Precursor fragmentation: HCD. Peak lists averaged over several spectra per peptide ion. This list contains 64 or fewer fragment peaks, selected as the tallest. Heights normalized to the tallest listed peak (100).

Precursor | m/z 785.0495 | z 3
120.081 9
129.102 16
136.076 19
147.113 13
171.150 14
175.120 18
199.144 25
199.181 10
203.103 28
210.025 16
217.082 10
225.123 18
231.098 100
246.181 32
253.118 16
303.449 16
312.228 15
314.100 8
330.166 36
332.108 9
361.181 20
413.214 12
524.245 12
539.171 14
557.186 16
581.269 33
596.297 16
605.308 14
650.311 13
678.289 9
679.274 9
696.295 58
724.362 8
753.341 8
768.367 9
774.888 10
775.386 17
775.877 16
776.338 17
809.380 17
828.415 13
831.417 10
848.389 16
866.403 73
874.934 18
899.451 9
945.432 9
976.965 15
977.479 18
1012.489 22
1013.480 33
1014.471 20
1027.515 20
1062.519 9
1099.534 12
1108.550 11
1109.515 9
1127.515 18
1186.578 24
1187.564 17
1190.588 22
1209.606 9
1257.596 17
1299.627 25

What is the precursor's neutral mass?
2352.127 Da, from (m/z − 1.00728) × 3.

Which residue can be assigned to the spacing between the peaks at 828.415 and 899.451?
They sit 71.036 apart, and that matches alanine (A) (residue mass 71.037).

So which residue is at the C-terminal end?
Lysine (K)

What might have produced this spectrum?
TEVAGM(ox)SLTTGVYGAAGHSSVDVK, probability 99%

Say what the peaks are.
129.10 y1-H2O, 136.08 imm(Y), 147.11 y1, 203.10 a2, 231.10 b2, 246.18 y2, 330.17 b3, 724.36 y15++, 774.89 y16++, 775.39 y16++ isotope, 775.88 y16++ 2nd isotope, 828.42 y8, 831.42 y17++, 874.93 y18++, 899.45 y9, 976.97 y20++, 977.48 y20++ isotope, 1012.49 y21++, 1027.52 y11, 1190.59 y12